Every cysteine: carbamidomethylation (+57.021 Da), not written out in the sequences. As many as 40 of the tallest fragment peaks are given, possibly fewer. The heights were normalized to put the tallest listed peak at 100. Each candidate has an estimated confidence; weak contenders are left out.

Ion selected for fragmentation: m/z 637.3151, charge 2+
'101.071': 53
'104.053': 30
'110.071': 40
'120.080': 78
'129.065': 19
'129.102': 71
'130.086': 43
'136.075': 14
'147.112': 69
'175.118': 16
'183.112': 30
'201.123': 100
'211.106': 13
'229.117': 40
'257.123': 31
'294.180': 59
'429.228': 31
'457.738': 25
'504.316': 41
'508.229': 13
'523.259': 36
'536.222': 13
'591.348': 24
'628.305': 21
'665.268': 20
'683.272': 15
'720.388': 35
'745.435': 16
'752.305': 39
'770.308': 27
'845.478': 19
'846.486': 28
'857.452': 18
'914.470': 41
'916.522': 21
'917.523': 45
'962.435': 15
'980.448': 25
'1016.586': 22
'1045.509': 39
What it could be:
* EVMGHESPLFK (0.99)
Modifications: none
Theoretical neutral mass: 1272.6173 Da
Precursor mass error: -1.3 ppm
Share of listed intensity explained: 74%
Bond coverage: 8 of 10
Order taken from the database: E1-V2, P8-L9
Peak identities: imm M at 104.053 | imm H at 110.071 | imm F at 120.080 | y1-H2O at 129.102 | y1-NH3 at 130.086 | y1 at 147.112 | a2 at 201.123 | b2-H2O at 211.106 | b2 at 229.117 | y2 at 294.180 | y7^2 at 429.228 | y8^2 at 457.738 | y4 at 504.316 | y9^2 at 523.259 | b5-H2O at 536.222 | y5 at 591.348 | parent-H2O^2 at 628.305 | b6-H2O at 665.268 | y6 at 720.388 | b7-H2O at 752.305 | b7 at 770.308 | y7 at 857.452 | y8 at 914.470 | b9-H2O at 962.435 | b9 at 980.448 | y9 at 1045.509

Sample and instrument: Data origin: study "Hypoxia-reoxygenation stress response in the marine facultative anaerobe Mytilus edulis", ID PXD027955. The biological material was derived from Mytilus edulis. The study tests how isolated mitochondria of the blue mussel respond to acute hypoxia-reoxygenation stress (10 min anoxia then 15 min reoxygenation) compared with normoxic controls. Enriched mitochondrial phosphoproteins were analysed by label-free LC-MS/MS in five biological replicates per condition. The sample: material: digestive gland mitochondria; extract: phosphoprotein enrichment; treatment: hypoxia-reoxygenation (10 min anoxia, 15 min reoxygenation). The protease used was trypsin. Acquisition was done on Q Exactive.